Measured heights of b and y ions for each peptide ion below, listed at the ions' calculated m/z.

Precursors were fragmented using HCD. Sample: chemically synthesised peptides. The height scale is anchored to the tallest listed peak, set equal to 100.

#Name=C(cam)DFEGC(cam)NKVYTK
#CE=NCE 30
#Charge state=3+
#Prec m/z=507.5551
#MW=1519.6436
147.11=49% y1
248.16=37% y2
276.06=55% b2
411.22=38% y3
423.13=17% b3
456.73=5% y7++
485.24=91% y8++
510.29=24% y4
549.77=34% y9++
552.18=6% b4
623.30=100% y10++
638.39=5% y5
680.81=46% y11++
752.43=13% y6
969.48=23% y8
1098.52=10% y9

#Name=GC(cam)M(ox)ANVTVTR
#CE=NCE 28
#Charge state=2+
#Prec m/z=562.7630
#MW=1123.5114
175.12=34% y1
218.06=56% b2
276.17=41% y2
365.09=24% b3
375.24=20% y3
454.24=28% y8++
476.28=100% y4
534.25=21% y9++
575.35=42% y5
649.24=15% b6
689.39=87% y6
760.43=97% y7
907.47=80% y8

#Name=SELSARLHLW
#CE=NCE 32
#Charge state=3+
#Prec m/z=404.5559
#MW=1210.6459
205.10=100% y1
217.08=68% b2
318.18=45% y2
441.75=27% y7++
455.24=10% y3
498.29=25% y8++
644.34=12% b6
757.42=9% b7
795.46=22% y6
882.49=78% y7
894.48=11% b8

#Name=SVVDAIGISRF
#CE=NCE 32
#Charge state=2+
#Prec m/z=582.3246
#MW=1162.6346
166.09=2% y1
187.11=51% b2
286.18=6% b3
322.19=3% y2
346.71=1% y6++
401.20=7% b4
409.22=14% y3
472.24=10% b5
489.27=1% y9++
522.30=11% y4
579.32=100% y5
585.32=1% b6
642.35=1% b7
692.41=42% y6
763.45=42% y7
878.47=66% y8
977.54=55% y9
998.56=1% b10

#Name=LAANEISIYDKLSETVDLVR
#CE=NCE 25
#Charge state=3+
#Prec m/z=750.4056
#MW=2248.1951
175.12=9% y1
185.13=37% b2
256.17=14% b3
499.25=14% b5
502.30=15% y4
601.37=7% y5
612.34=8% b6
719.38=24% y12++
775.92=17% y13++
819.44=100% y14++
831.46=14% y7
875.98=65% y15++
918.49=27% y8
940.50=26% y16++
988.51=11% b18++
997.53=41% y17++
1033.04=72% y18++
1068.56=33% y19++

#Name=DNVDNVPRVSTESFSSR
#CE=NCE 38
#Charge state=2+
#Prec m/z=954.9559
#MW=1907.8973
175.12=29% y1
230.08=33% b2
329.15=7% b3
583.28=26% y5
626.82=16% y11++
657.28=6% b6
733.37=100% y13++
897.44=36% y16++
900.41=6% y8
999.47=7% y9
1096.54=5% b10

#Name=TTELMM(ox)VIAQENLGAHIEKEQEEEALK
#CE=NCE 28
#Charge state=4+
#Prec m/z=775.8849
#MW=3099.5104
147.11=24% y1
203.10=31% b2
260.20=8% y2
331.23=8% y3
332.15=30% b3
445.23=19% b4
537.61=4% y14+++
576.27=5% b5
589.32=5% y5
613.31=4% y16+++
616.80=5% y10++
656.33=4% y17+++
699.01=13% y18+++
718.36=6% y6
722.69=29% y19+++
723.31=13% b6
741.88=9% y12++
752.37=19% b20+++
760.39=31% y20+++
777.39=9% y13++
793.41=8% y21+++
805.90=41% y14++
822.37=18% b7
842.42=24% y22+++
846.42=12% y7
862.45=16% y15++
886.10=8% y23+++
919.47=39% y16++
923.80=9% y24+++
935.46=9% b8
975.46=19% y8
983.99=45% y17++
985.48=8% b26+++
1048.02=34% y18++
1083.54=100% y19++
1103.56=4% y9
1134.55=4% b10
1140.08=41% y20++
1189.61=19% y21++
1232.60=5% y10
1345.68=4% y11

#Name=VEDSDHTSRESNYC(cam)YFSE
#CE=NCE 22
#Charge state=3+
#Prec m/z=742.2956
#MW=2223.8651
148.06=37% y1
229.12=5% b2
235.09=87% y2
344.15=1% b3
382.16=11% y3
545.22=2% y4
546.20=2% b5
578.75=1% b10++
679.28=9% b12++
683.26=2% b6
721.29=1% y11++
760.82=20% b13++
784.31=1% b7
840.83=69% b14++
922.36=100% b15++
995.90=68% b16++
998.88=4% y16++
1027.44=1% b9
1039.41=24% b17++
1063.41=2% y17++
1156.49=1% b10
1243.52=1% b11
1357.56=1% b12
1520.62=1% b13
1843.72=1% b15